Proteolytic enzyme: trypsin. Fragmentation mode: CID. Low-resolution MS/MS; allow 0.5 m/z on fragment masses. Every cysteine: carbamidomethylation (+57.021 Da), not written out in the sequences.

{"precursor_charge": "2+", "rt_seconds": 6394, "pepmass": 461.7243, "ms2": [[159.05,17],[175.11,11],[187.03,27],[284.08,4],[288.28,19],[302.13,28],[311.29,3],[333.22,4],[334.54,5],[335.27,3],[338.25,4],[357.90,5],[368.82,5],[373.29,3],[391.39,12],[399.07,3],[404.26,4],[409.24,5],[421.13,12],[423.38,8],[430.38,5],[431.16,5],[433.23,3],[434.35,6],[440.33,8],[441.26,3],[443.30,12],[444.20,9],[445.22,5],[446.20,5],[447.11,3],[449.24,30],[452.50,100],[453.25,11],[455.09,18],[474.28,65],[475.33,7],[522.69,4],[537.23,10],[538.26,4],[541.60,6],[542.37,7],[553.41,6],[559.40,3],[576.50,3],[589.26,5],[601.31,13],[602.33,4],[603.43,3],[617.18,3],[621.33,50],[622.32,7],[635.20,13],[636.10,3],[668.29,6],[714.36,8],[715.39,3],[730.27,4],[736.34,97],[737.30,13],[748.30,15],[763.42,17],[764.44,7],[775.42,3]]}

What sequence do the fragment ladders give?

Precursor neutral mass is 921.434 Da (m/z 461.7243, charge state 2+).

Reading the y ions from the C-terminus, with water plus a proton (19.018) as the start:
y1 175.11: +156.09 = R
y2 288.28: +113.17 = L/I
y3 474.28: +186.00 = W
y4 621.33: +147.05 = F
y5 736.34: +115.01 = D
Subtracting the last y ion from MH+: 186.10 = a gap consistent with W, or A + D, or E + G, or S + V

b-ion ladder, read starting at the N-terminus, from a single proton (1.007):
b? 187.03: +186.02 = a gap consistent with W, or A + D, or E + G, or S + V
b? 302.13: +115.10 = D
b? 449.24: +147.11 = F
b? 635.20: +185.96 = W
b? 748.30: +113.10 = L/I
MH+ less water exceeds the last b ion by 156.13, corresponding to R

Result: {186.02}DFWLR, incomplete where a mass is shown. L stands for leucine or isoleucine, which have the same mass.

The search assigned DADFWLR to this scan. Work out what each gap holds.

DA weighs 186.064, for the gap of 186.02.
Calculated mass 921.434 Da; observed 921.434 Da.

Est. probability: 99%
Ions assigned:
175.11,y1
288.28,y2
474.28,y3
621.33,y4
736.34,y5
187.03,b2
302.13,b3
449.24,b4
635.20,b5
748.30,b6
284.08,b3-H2O
617.18,b5-H2O
730.27,b6-H2O
421.13,a4
452.50,precursor-H2O++
475.33,y3 M+1
622.32,y4 M+1
636.10,b5 M+1
737.30,y5 M+1